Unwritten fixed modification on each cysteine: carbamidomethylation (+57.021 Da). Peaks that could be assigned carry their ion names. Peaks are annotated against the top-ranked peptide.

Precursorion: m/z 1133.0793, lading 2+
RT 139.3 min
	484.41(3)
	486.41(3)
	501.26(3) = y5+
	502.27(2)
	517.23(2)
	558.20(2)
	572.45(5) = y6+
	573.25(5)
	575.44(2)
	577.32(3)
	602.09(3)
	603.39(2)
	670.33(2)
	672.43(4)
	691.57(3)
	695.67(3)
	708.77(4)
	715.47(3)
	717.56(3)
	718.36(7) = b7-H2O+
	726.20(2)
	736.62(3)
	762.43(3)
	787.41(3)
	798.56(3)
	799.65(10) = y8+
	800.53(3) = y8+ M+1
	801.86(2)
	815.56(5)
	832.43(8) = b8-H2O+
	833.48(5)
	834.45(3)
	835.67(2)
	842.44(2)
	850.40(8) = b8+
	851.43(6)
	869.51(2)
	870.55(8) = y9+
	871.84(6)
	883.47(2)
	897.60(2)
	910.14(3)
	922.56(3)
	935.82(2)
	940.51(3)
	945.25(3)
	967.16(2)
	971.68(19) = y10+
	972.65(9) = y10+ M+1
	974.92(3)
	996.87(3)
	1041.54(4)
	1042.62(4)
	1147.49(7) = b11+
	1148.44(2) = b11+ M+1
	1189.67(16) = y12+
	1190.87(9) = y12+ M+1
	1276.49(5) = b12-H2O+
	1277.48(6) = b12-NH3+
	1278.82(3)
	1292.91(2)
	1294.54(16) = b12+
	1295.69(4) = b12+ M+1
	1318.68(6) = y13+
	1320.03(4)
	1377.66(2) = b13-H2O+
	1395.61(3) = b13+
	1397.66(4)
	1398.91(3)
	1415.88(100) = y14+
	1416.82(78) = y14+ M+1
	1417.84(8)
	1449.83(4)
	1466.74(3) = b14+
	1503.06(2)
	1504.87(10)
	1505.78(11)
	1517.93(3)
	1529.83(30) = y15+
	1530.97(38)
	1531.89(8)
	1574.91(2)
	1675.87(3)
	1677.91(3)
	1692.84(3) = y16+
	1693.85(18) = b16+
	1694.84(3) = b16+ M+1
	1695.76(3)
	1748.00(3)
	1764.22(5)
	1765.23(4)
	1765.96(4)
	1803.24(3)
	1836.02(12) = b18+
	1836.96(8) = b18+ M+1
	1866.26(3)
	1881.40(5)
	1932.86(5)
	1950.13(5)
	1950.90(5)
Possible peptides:
1) DASLDAYNPEAFTANIAAIIGK | 99%
Modifications: none; Molecular formula: C101H157N25O34; Monoisotopic mass: 2264.1325 Da; Matched intensity: 59%; Protein match: Electron transfer flavoprotein subunit alpha (B9G79_00055, A0A1Z3N3L6); Protein positions: 62-83; Precursor neutral mass: 2264.144 Da; Order not shown by the fragments: D1-A6, N15-I16, I19-K22

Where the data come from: Sample details: organism: Bdellovibrio bacteriovorus; material: cells; extract: sucrose gradient top fraction (soluble cytosolic proteins); method: LTQ Orbitrap Velos, CID, 120 min stepped gradient. Proteins were digested with trypsin. Note that fragmentation was by CID. MS2 resolution: low (0.5 m/z tolerance).